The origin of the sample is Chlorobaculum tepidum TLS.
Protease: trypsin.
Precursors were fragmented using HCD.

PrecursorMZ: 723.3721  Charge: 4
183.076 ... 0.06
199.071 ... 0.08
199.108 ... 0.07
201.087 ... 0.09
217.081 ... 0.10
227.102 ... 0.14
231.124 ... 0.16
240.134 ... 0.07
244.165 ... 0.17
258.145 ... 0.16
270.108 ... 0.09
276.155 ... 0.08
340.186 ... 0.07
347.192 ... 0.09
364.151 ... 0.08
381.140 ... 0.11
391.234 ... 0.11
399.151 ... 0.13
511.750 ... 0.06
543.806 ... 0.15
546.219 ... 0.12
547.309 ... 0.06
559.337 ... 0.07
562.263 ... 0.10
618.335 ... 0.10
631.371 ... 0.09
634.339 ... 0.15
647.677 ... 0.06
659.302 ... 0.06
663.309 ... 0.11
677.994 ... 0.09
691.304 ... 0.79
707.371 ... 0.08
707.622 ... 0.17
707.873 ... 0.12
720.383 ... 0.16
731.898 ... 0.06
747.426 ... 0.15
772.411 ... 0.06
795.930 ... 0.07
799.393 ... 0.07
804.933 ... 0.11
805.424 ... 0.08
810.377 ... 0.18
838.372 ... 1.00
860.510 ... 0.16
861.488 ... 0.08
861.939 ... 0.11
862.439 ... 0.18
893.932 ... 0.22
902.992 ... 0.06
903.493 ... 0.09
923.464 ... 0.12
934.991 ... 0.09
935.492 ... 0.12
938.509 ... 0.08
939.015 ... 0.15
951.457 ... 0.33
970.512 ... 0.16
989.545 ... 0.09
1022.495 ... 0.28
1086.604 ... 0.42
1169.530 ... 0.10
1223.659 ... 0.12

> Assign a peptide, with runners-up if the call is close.
* RFEEEFLAM(+15.99)LEQKHPEILSSIAEK (prob. 99%)

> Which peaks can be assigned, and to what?
276.155 is y2 | 347.192 is y3 | 547.309 is y5 | 634.339 is y6 | 747.426 is y7 | 860.510 is y8 | 989.545 is y9 | 1086.604 is y10 | 543.806 is y10 2+ | 1223.659 is y11 | 804.933 is y14 2+ | 934.991 is y16 2+ | 970.512 is y17 2+ | 562.263 is b4 | 691.304 is b5 | 838.372 is b6 | 951.457 is b7 | 1022.495 is b8 | 511.750 is b8 2+ | 1169.530 is b9 | 258.145 is y2-H2O | 731.898 is y13-NH3 2+ | 795.930 is y14-H2O 2+ | 902.992 is y16-CH4SO 2+ | 938.509 is y17-CH4SO 2+ | 893.932 is b14-H2O 2+ | 663.309 is a5 | 810.377 is a6 | 923.464 is a7 | 707.371 is parent-CH4SO 4+ | 183.076 is internal AE-H2O | 199.108 is internal PE-CO | 201.087 is internal AE | 227.102 is internal PE | 340.186 is internal PEI | 707.622 is parent-CH4SO 4+ isotope | 707.873 is parent-CH4SO 4+ 2nd isotope | 903.493 is y16-CH4SO 2+ isotope | 935.492 is y16 2+ isotope | 939.015 is y17-CH4SO 2+ isotope

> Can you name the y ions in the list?
y2, y3, y5, y6, y7, y8, y9, y10, y11, y14, y16 and y17.

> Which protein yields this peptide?
ATP synthase subunit alpha (atpA, Q8KAW8), residues 475 to 498.

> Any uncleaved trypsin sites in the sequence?
Yes: after R1 and K13 (2 in all).